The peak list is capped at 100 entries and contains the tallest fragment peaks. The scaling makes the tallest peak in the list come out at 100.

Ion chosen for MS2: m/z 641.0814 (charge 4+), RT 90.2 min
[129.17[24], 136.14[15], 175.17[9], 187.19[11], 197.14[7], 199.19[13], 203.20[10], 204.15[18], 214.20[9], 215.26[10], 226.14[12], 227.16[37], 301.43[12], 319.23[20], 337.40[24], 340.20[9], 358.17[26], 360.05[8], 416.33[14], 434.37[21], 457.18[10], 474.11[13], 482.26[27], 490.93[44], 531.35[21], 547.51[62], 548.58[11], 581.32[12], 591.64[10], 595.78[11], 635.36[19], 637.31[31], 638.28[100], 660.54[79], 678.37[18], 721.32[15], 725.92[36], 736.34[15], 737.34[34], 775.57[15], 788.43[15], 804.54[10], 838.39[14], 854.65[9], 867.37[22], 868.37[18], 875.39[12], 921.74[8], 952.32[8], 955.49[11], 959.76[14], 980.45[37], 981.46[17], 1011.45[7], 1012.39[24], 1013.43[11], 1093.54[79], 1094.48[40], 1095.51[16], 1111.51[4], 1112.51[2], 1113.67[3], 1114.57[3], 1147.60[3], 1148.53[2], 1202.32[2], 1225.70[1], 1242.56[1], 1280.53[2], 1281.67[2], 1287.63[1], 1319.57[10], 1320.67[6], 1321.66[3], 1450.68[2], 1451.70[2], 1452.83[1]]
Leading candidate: THLRDMIILPEMVGSMVGVYN(deam)GK (very high)
Modifications: deamidation on N21; Precursor mass error: +4.4 ppm; Explained intensity: 62%; Backbone bonds with an ion: 15 of 22; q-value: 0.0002; Source protein: Small ribosomal subunit protein uS19 (Rps15, P62843); Location: 78-100; Species: Mus musculus; Observed mass: 2560.296 Da
Annotated peaks: imm. Y (136.14) | y_2 (204.15) | y_3 (319.23) | b_7²⁺ (434.37) | y_4 (482.26) | b_8²⁺ (490.93) | b_9²⁺ (547.51) | y_5 (581.32) | b_10²⁺ (595.78) | y_6 (638.28) | b_11²⁺ (660.54) | b_12²⁺ (725.92) | b_6-H2O (736.34) | y_7 (737.34) | b_13²⁺ (775.57) | b_15-H2O²⁺ (838.39) | b_7 (867.37) | y_8 (868.37) | y_9 (955.49) | b_8 (980.45) | b_8 iso1 (981.46) | y_10 (1012.39) | y_10 iso1 (1013.43) | b_9 (1093.54) | b_9 iso1 (1094.48) | y_11 (1111.51) | y_11 iso1 (1112.51) | y_12 (1242.56) | b_11 (1319.57) | b_11 iso1 (1320.67) | b_12 (1450.68) | b_12 iso1 (1451.70)

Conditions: The protein sample was treated with trypsin for digestion. Mass spectrometer: Orbitrap Fusion. Fragmentation method: HCD. Fragments were measured at unit resolution, so match them within 0.5 m/z.